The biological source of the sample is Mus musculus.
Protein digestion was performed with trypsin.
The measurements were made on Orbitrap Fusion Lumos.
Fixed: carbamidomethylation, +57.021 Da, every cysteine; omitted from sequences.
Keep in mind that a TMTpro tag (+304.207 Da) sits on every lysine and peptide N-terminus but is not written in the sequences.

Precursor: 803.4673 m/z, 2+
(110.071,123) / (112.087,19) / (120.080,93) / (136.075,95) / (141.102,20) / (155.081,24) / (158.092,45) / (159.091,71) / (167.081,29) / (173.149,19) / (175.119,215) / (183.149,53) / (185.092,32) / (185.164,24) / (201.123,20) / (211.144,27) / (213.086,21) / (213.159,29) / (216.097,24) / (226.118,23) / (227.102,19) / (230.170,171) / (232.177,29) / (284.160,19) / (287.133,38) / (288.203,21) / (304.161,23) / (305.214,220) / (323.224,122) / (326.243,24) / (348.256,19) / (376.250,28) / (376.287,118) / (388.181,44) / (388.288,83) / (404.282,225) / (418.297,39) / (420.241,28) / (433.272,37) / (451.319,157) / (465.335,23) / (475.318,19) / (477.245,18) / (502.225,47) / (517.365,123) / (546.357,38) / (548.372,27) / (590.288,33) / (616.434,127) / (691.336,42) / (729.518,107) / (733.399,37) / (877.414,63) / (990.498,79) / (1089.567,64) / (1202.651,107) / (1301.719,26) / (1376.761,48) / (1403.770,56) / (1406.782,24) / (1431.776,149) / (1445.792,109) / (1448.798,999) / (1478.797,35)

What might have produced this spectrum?
#1 VIVLWTANTER	near certain

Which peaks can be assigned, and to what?
112.087: imm(R-NH3) | 158.092: y1-NH3 | 159.091: imm(W) | 175.119: y1 | 287.133: y2-NH3 | 304.161: y2 | 305.214: tag ion | 326.243: internal-IVL | 376.287: a1 | 388.181: y3-NH3 | 404.282: b1 | 502.225: y4-NH3 | 517.365: b2 | 590.288: y5 | 616.434: b3 | 691.336: y6 | 729.518: b4 | 877.414: y7 | 990.498: y8 | 1089.567: y9 | 1202.651: y10

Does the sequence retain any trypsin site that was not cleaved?
None present.

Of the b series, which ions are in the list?
b1, b2, b3 and b4.

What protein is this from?
Inositol-3-phosphate synthase 1 (Isyna1, Q9JHU9), residues 223 to 233.